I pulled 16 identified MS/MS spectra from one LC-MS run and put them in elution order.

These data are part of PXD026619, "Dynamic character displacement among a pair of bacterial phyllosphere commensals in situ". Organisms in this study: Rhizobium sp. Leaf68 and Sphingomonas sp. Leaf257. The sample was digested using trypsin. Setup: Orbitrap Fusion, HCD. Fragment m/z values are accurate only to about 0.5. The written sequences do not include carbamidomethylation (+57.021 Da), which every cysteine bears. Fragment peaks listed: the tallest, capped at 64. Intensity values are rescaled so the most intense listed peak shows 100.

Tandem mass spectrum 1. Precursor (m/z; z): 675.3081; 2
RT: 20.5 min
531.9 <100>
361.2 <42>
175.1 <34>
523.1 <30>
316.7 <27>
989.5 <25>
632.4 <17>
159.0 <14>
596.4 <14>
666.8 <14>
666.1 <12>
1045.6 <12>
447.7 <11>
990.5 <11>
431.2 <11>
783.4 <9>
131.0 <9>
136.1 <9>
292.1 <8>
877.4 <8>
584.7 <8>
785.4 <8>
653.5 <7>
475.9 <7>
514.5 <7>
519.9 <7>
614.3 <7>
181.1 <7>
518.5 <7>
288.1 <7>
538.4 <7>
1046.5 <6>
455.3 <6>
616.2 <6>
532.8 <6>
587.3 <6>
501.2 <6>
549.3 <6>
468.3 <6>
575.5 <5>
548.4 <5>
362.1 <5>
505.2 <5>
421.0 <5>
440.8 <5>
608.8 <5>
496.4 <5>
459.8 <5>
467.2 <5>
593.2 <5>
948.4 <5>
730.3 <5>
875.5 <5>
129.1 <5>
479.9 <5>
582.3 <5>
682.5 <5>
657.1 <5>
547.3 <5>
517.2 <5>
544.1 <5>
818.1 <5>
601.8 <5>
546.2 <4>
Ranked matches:
1. SAEPAFDRDGER - 99%
Calculated mass: 1348.6008 Da
Assignments:
y1: 175.1
y3: 361.2
y5: 632.4
y7++: 447.7
y9++: 531.9
y10++: 596.4
b2: 159.0
b3: 288.1
b9: 989.5
y5-H2O: 614.3
y6-NH3: 730.3
y7-NH3: 877.4
y8-NH3: 948.4
a2: 131.0
prec-H2O++: 666.1
y3 isotope: 362.1
b9 isotope: 990.5

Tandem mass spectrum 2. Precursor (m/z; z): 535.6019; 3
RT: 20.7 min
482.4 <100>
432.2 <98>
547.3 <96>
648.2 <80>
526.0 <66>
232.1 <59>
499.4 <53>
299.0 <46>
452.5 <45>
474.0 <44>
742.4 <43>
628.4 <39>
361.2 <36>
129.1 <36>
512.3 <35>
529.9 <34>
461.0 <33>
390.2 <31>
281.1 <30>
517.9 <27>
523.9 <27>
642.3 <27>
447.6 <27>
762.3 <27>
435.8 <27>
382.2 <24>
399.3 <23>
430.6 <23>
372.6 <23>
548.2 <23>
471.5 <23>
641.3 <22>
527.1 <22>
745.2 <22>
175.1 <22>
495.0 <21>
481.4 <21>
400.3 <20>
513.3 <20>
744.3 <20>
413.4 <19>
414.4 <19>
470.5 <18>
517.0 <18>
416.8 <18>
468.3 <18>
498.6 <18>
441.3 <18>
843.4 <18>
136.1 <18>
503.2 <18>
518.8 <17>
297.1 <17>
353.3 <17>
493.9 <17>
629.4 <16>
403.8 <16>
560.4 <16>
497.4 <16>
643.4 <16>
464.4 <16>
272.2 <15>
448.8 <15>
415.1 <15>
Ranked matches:
1. KGLTVENTNTDAEGR - 99%
Calculated mass: 1603.7802 Da
Assignments:
y1: 175.1
y2: 232.1
y3: 361.2
y4: 432.2
y5: 547.3
y6: 648.2
y7: 762.3
b5: 499.4
b6: 628.4
b7: 742.4
b8: 843.4
b8-H2O++: 413.4
y5 isotope: 548.2
b6 isotope: 629.4

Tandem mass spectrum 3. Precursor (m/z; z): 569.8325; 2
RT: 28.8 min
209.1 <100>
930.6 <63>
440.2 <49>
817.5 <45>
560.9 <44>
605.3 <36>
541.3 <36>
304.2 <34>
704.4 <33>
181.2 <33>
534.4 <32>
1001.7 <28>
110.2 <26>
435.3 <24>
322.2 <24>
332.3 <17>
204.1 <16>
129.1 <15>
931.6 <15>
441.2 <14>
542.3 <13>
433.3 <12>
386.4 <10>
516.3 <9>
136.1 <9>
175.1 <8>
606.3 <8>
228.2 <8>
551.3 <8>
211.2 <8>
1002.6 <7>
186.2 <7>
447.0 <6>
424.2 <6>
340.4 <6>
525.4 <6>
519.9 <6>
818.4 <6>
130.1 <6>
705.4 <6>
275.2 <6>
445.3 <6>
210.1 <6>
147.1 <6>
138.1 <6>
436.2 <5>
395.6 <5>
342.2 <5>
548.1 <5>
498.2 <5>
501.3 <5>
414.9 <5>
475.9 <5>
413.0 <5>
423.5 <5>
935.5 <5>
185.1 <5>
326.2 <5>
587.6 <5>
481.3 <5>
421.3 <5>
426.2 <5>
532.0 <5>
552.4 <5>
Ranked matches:
1. HALLVATTGAGK - 99%
Calculated mass: 1137.6506 Da
Assignments:
y1: 147.1
y2: 204.1
y3: 275.2
y4: 332.3
y5: 433.3
y7: 605.3
y8: 704.4
y9: 817.5
y10: 930.6
y11: 1001.7
y11++: 501.3
b2: 209.1
b3: 322.2
b4: 435.3
b10: 935.5
y1-H2O: 129.1
y2-H2O: 186.2
b3-H2O: 304.2
a2: 181.2
b5-H2O or y6-H2O: 516.3
b5 or y6: 534.4
prec-H2O++: 560.9
b4 isotope: 436.2
y7 isotope: 606.3
y8 isotope: 705.4
y9 isotope: 818.4
y10 isotope: 931.6
y11 isotope: 1002.6

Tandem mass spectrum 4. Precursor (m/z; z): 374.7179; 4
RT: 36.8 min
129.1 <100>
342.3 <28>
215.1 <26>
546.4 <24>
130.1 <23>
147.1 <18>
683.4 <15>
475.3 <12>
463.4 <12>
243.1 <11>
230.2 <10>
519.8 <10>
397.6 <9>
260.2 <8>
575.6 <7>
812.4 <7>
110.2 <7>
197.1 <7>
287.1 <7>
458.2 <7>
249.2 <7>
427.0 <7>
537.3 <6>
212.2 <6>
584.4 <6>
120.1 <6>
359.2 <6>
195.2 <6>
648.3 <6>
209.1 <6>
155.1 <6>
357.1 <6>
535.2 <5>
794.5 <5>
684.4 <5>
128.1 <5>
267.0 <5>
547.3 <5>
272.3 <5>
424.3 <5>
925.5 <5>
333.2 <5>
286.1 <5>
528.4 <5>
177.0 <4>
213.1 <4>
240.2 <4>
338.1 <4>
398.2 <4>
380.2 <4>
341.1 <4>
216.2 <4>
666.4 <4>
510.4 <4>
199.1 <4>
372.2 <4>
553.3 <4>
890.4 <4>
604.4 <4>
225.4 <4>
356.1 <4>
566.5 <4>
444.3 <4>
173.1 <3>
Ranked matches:
1. VTKEILEHATNLK - 99%
Calculated mass: 1494.8406 Da
Assignments:
y1: 147.1
y2: 260.2
y4: 475.3
y5: 546.4
y6: 683.4
y6++: 342.3
y7: 812.4
y8: 925.5
y8++: 463.4
y9++: 519.8
y10++: 584.4
y1-H2O: 129.1
a2: 173.1
imm. H: 110.2
y5 isotope: 547.3

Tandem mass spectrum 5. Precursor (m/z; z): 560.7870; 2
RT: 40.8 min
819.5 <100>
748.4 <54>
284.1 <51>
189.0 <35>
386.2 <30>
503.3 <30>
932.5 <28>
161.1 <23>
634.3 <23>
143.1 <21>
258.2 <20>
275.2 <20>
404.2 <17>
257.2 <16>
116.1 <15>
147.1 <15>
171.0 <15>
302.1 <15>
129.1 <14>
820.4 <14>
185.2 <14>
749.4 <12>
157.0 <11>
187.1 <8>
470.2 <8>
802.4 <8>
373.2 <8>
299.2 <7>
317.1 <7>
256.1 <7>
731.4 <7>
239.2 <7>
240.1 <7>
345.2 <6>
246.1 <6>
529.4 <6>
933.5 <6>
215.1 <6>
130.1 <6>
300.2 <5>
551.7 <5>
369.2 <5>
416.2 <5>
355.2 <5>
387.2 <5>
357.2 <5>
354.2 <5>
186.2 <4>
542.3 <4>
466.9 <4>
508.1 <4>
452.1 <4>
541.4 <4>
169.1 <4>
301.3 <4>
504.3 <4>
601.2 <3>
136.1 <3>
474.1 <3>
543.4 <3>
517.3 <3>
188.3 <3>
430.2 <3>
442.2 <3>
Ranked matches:
1. STIANMVEQK - 99%
Calculated mass: 1119.5594 Da
Assignments:
y1: 147.1
y2: 275.2
y3: 404.2
y4: 503.3
y5: 634.3
y6: 748.4
y7: 819.5
y8: 932.5
y8++: 466.9
y9++: 517.3
b2: 189.0
b3: 302.1
b4: 373.2
y1-H2O: 129.1
y2-H2O: 257.2
y2-NH3: 258.2
y3-H2O: 386.2
y6-NH3: 731.4
y7-NH3: 802.4
b2-H2O: 171.0
b3-H2O: 284.1
b4-H2O: 355.2
b5-NH3: 470.2
b6-NH3: 601.2
a2: 161.1
a4: 345.2
y4 isotope: 504.3
y6 isotope: 749.4
y7 isotope: 820.4
y8 isotope: 933.5

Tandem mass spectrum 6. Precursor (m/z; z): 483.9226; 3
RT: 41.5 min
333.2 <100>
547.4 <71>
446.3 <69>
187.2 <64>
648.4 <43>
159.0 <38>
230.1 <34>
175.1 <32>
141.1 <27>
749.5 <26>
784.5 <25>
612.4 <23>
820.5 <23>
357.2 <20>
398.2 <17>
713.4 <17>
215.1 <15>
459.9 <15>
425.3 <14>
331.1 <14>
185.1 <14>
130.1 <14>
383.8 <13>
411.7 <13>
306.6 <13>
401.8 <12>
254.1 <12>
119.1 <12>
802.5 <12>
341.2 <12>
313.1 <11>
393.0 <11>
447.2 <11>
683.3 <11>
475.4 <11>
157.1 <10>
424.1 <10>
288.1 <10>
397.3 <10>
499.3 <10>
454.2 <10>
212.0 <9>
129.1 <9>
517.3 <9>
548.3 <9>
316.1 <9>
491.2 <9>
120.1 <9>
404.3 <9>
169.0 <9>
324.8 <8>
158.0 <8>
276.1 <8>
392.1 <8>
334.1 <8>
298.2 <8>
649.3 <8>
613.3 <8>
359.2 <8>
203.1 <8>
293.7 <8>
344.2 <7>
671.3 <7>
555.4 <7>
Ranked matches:
1. GETQTIATTTLGTR - 99%
Calculated mass: 1448.7471 Da
Assignments:
y1: 175.1
y2: 276.1
y3: 333.2
y4: 446.3
y5: 547.4
y6: 648.4
y6++: 324.8
y7: 749.5
y8: 820.5
b2: 187.2
b3: 288.1
b5: 517.3
b4-H2O: 398.2
b6-H2O: 612.4
a2: 159.0
b8++ or y8-H2O++: 401.8
b8 or y8-H2O: 802.5
y4 isotope: 447.2
y5 isotope: 548.3
y6 isotope: 649.3

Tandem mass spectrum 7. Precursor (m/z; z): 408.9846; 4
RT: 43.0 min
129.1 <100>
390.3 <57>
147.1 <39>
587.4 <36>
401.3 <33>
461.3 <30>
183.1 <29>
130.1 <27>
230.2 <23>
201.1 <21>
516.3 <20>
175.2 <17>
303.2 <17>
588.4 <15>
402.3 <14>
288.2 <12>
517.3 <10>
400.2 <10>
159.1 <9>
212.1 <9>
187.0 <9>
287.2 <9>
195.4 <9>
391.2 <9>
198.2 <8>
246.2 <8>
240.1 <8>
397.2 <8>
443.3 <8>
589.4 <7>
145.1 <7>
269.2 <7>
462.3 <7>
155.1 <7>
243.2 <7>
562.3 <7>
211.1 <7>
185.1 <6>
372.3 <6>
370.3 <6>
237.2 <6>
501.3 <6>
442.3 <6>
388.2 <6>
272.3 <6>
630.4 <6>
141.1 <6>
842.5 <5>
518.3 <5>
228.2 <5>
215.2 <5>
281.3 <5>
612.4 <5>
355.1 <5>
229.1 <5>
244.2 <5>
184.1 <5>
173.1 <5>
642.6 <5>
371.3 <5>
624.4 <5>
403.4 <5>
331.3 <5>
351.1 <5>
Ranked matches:
1. TKTGLEKLEATASGVK - 99%
Calculated mass: 1631.9094 Da
Assignments:
y1: 147.1
y2: 246.2
y3: 303.2
y4: 390.3
y5: 461.3
y6: 562.3
b2: 230.2
b3: 331.3
b4: 388.2
b5: 501.3
b6: 630.4
y1-H2O: 129.1
y2-H2O: 228.2
y4-H2O: 372.3
y5-H2O: 443.3
b2-H2O: 212.1
b4-H2O: 370.3
b6-H2O: 612.4
y4 isotope: 391.2
y5 isotope: 462.3

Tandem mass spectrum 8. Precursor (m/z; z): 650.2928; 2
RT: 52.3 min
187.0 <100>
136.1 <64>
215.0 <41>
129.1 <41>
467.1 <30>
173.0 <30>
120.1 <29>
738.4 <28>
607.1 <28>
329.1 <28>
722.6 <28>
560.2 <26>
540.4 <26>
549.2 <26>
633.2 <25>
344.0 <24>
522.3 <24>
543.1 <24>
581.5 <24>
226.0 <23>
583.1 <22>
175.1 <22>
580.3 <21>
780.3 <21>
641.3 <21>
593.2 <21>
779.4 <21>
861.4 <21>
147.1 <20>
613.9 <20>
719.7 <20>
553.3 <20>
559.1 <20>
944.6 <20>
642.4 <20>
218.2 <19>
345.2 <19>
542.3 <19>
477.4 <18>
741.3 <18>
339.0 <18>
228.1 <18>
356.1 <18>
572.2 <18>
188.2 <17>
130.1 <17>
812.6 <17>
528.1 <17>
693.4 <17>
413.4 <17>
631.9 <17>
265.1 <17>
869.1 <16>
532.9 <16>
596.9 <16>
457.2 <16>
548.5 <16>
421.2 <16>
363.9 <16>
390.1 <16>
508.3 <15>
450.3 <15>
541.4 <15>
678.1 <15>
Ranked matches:
1. DVESFEEM(ox)VAK - 99%
Calculated mass: 1298.5700 Da
Assignments:
y1: 147.1
y2: 218.2
y5: 593.2
b2: 215.0
b3: 344.0
y1-H2O: 129.1
b5-H2O: 560.2
a2: 187.0
prec-H2O++: 641.3
imm. F: 120.1

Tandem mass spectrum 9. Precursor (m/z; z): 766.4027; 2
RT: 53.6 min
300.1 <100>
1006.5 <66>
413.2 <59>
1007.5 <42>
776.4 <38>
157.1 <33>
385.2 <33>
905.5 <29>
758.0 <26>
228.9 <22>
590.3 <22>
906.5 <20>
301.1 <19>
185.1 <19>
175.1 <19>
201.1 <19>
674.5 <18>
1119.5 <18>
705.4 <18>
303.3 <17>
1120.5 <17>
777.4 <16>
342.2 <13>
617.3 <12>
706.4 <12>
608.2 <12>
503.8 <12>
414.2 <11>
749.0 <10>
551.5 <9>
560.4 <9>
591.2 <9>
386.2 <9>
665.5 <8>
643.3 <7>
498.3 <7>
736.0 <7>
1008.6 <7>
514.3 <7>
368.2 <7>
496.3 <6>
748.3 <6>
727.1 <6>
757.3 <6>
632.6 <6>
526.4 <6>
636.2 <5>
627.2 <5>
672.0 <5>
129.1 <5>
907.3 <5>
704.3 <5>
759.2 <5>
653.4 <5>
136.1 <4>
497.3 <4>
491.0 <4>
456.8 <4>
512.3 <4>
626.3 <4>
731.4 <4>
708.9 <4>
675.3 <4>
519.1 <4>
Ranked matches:
1. AIDILTEADASEKR - 99%
Calculated mass: 1530.7890 Da
Assignments:
y1: 175.1
y2: 303.3
y5: 590.3
y6: 705.4
y7: 776.4
y8: 905.5
y9: 1006.5
y9++: 503.8
y10: 1119.5
y10++: 560.4
y12++: 674.5
b2: 185.1
b3: 300.1
b4: 413.2
b5: 526.4
y10-H2O++: 551.5
y12-H2O++: 665.5
a2: 157.1
a4: 385.2
a5: 498.3
prec-H2O++: 757.3
b4 isotope: 414.2
y5 isotope: 591.2
y7 isotope: 777.4
y8 isotope: 906.5
y9 isotope: 1007.5

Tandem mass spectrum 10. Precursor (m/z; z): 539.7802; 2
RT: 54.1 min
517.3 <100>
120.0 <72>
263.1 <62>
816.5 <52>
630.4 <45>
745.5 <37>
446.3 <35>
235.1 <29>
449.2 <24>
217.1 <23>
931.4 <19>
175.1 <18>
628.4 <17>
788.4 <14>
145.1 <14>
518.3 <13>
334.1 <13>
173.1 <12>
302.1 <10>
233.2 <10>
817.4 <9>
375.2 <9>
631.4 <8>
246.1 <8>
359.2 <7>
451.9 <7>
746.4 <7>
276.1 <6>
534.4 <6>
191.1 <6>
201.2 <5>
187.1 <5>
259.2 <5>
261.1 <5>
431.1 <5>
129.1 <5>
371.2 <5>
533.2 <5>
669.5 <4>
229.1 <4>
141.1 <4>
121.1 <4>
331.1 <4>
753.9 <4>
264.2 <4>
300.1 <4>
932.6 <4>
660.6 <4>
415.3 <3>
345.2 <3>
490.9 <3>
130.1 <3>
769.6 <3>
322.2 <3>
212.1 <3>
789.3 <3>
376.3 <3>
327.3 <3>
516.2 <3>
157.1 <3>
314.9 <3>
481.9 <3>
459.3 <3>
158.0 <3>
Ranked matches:
1. FDADIAAVTR - 99%
Calculated mass: 1077.5455 Da
Assignments:
y1: 175.1
y2: 276.1
y3: 375.2
y4: 446.3
y5: 517.3
y6: 630.4
y7: 745.5
y8: 816.5
y9: 931.4
b2: 263.1
b3: 334.1
b4: 449.2
y1-H2O: 157.1
b4-H2O: 431.1
a2: 235.1
y5 isotope: 518.3
y6 isotope: 631.4
y7 isotope: 746.4
y8 isotope: 817.4
y9 isotope: 932.6

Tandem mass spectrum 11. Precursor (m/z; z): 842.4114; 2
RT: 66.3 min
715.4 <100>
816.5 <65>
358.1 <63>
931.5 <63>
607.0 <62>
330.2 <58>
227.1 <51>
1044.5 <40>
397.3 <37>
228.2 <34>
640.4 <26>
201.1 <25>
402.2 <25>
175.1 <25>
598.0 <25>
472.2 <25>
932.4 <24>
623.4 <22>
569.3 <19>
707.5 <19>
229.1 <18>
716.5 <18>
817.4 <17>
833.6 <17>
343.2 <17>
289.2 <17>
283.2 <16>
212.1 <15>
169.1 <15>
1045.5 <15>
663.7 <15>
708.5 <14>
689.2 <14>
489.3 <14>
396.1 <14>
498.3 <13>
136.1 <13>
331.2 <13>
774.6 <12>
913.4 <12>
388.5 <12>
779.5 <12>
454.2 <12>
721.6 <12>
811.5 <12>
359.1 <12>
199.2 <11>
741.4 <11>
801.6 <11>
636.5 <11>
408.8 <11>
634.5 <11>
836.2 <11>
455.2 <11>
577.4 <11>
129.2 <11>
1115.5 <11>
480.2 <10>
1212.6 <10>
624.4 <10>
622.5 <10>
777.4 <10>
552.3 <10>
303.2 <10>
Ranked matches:
1. (ac)-SDINPALDTPTDLNR - 99%
Calculated mass: 1682.8111 Da
Assignments:
y1: 175.1
y2: 289.2
y3: 402.2
y6: 715.4
y7: 816.5
y7++: 408.8
y8: 931.5
y9: 1044.5
y10: 1115.5
y11: 1212.6
y11++: 607.0
b3: 358.1
b4: 472.2
b5: 569.3
b6: 640.4
y8-H2O: 913.4
b2-H2O: 227.1
b4-H2O: 454.2
b5-NH3: 552.3
b6-NH3: 623.4
a3: 330.2
prec-H2O++: 833.6
b3 isotope: 359.1
b6-NH3 isotope: 624.4
y6 isotope: 716.5
y7 isotope: 817.4
y8 isotope: 932.4
y9 isotope: 1045.5

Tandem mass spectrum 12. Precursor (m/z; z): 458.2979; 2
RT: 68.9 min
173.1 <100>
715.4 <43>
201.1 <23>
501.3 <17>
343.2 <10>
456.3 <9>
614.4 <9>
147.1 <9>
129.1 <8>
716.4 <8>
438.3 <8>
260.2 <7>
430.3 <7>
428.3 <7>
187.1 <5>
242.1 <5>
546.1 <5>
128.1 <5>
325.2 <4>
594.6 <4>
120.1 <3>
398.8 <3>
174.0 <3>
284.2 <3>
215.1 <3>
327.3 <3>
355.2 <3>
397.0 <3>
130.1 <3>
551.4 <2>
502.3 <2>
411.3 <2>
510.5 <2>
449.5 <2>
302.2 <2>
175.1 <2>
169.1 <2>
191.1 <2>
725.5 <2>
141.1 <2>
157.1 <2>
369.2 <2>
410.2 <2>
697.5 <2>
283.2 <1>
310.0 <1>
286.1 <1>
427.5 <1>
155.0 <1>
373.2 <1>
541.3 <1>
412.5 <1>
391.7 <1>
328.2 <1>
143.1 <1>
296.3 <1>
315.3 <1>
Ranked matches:
1. TVTLAGIIK - 99%
Calculated mass: 914.5801 Da
Assignments:
y1: 147.1
y2: 260.2
y4: 430.3
y5: 501.3
y6: 614.4
y7: 715.4
b2: 201.1
b3: 302.2
y1-H2O: 129.1
y3-H2O: 355.2
b3-H2O: 284.2
a2: 173.1
y5 isotope: 502.3
y7 isotope: 716.4

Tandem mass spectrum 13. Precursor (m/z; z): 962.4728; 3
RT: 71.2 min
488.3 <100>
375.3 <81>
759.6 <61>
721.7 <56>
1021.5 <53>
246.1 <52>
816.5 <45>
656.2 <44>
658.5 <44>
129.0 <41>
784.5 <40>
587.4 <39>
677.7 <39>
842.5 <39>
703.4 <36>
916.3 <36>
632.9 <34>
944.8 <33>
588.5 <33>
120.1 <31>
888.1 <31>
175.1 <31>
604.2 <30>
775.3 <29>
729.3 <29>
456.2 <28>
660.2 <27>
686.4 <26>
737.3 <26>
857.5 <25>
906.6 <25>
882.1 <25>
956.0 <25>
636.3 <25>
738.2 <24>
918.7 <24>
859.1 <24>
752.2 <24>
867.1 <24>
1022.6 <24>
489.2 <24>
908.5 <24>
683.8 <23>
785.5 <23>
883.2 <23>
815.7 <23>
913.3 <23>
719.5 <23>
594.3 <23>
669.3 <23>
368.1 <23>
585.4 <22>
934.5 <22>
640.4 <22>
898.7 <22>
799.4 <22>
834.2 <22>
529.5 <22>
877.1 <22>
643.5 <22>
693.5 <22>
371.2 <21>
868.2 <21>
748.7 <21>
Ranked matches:
1. LKEAQNTAAM(ox)LTTFNDVDM(ox)TAVIEAR - 98%
Calculated mass: 2884.3947 Da
Assignments:
y1: 175.1
y2: 246.1
y3: 375.3
y4: 488.3
y5: 587.4
y6: 658.5
y7: 759.6
y9: 1021.5
y14++: 799.4
b3: 371.2
b11++: 594.3
y6-H2O: 640.4
b13-H2O++: 686.4
y8 or y16++: 906.6
imm. F: 120.1
y4 isotope: 489.2
y9 isotope: 1022.6

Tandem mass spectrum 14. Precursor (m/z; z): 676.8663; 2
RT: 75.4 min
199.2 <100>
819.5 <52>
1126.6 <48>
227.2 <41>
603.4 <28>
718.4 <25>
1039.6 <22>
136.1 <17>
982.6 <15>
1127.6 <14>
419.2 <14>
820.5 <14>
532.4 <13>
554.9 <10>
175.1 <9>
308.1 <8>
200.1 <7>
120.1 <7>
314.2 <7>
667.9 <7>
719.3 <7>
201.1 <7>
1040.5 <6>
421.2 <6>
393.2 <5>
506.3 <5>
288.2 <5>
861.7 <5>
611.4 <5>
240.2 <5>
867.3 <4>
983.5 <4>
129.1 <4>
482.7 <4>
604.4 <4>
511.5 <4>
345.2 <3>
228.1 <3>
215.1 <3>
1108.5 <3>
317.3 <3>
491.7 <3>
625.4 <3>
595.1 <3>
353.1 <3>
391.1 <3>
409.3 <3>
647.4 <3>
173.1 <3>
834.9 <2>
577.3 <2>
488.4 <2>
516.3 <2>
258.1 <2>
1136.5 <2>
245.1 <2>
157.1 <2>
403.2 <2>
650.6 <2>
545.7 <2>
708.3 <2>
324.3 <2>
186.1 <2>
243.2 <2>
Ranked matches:
1. ILSGYTDAIMIR - 99%
Calculated mass: 1351.7170 Da
Assignments:
y1: 175.1
y2: 288.2
y3: 419.2
y4: 532.4
y5: 603.4
y6: 718.4
y7: 819.5
y8: 982.6
y9: 1039.6
y10: 1126.6
b2: 227.2
b3: 314.2
y1-H2O: 157.1
y10-H2O: 1108.5
y10-H2O++: 554.9
b5-H2O: 516.3
a2: 199.2
a5: 506.3
prec-H2O++: 667.9
imm. Y: 136.1
y5 isotope: 604.4
y6 isotope: 719.3
y7 isotope: 820.5
y8 isotope: 983.5
y9 isotope: 1040.5
y10 isotope: 1127.6

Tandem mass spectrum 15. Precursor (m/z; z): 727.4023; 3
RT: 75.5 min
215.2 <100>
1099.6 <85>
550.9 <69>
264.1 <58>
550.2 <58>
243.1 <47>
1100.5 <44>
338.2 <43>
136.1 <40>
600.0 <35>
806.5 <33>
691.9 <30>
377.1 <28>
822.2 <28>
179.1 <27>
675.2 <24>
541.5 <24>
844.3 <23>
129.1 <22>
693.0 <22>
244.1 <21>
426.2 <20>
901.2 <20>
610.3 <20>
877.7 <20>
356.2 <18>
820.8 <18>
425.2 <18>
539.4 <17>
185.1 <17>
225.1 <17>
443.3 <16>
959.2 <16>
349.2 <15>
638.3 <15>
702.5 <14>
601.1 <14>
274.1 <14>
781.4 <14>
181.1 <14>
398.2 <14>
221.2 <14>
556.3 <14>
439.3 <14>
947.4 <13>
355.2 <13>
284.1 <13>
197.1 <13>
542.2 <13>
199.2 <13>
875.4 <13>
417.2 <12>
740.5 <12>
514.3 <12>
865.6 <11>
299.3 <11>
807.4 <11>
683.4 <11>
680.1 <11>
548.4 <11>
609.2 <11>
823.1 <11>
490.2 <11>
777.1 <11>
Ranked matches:
1. EILANSGLAIVPANDLGDAAKK - 90%
Calculated mass: 2179.1848 Da
Assignments:
y4: 417.2
y7: 702.5
y11: 1099.6
y11++: 550.2
y12++: 600.0
y14++: 691.9
y16++: 777.1
y17++: 820.8
y18++: 877.7
y19+++: 609.2
b2: 243.1
b3: 356.2
y1-H2O: 129.1
y5-H2O: 514.3
b2-H2O: 225.1
b3-H2O: 338.2
b6-H2O: 610.3
b8-NH3: 781.4
a2: 215.2
y11 isotope: 1100.5

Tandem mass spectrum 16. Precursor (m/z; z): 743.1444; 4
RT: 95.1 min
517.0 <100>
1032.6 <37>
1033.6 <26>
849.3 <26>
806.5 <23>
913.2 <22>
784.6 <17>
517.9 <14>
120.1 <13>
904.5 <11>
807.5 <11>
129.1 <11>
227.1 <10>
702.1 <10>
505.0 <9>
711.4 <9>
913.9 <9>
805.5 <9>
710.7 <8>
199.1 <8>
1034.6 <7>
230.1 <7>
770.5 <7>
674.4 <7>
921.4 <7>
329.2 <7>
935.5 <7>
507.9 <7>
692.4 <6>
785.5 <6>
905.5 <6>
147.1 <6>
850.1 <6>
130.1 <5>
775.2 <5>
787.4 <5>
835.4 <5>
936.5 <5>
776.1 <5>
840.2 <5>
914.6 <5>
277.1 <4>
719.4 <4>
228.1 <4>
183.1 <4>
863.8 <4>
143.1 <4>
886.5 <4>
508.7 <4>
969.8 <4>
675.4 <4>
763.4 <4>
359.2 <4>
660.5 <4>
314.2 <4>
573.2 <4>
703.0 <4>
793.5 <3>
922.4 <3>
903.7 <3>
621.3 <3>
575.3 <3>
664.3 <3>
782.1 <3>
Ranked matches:
1. TKVYEAIVKGDDTFEAGIPESFNVLVK - 99%
Calculated mass: 2968.5434 Da
Assignments:
y1: 147.1
y3: 359.2
y6: 719.4
y7: 806.5
y8: 935.5
b2: 230.1
b3: 329.2
b5: 621.3
b6: 692.4
b7: 805.5
b8: 904.5
b14++: 784.6
b15++: 849.3
b17++: 913.2
y1-H2O: 129.1
b6-H2O: 674.4
b7-H2O: 787.4
b8-H2O: 886.5
b9++ or y9++: 517.0
y13++ or b13-H2O++: 702.1
y9 or b9: 1032.6
imm. F: 120.1
y7 isotope: 807.5
b8 isotope: 905.5
y8 isotope: 936.5